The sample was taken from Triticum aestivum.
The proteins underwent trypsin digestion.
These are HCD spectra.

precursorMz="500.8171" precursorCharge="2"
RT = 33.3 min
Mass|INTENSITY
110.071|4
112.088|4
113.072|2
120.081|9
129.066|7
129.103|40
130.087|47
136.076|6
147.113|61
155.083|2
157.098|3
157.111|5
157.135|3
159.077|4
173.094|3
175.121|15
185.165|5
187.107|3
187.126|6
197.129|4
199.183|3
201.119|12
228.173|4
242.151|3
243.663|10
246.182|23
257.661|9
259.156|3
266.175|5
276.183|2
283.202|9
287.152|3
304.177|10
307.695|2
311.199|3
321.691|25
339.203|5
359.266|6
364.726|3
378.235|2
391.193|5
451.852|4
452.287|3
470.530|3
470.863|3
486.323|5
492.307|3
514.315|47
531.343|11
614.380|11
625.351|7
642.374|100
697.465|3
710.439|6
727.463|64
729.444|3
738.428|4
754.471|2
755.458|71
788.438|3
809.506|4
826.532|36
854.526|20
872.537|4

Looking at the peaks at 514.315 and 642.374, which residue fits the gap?
The spacing of 128.059 matches glutamine (Q), whose residue mass is 128.059.

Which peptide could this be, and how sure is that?
RFPLQLVK
Estimated probability: 99%

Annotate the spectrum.
147.113 is y1, 246.182 is y2, 359.266 is y3, 697.465 is y6, 304.177 is b2, 514.315 is b4, 257.661 is b4++, 642.374 is b5, 321.691 is b5++, 755.458 is b6, 378.235 is b6++, 854.526 is b7, 129.103 is y1-H2O, 130.087 is y1-NH3, 228.173 is y2-H2O, 287.152 is b2-NH3, 625.351 is b5-NH3, 738.428 is b6-NH3, 276.183 is a2, 486.323 is a4, 614.380 is a5, 727.463 is a6, 826.532 is a7, 492.307 is parent-NH3++, 242.151 is internal LQ, 339.203 is internal PLQ, 452.287 is internal PLQL, 112.088 is Imm-R-NH3, 120.081 is Imm-F

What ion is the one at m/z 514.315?
At m/z 514.315 the ion is b4, which denotes the first 4 residues (RFPL), charge 1+.

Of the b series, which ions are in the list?
b2, b4, b5, b6 and b7.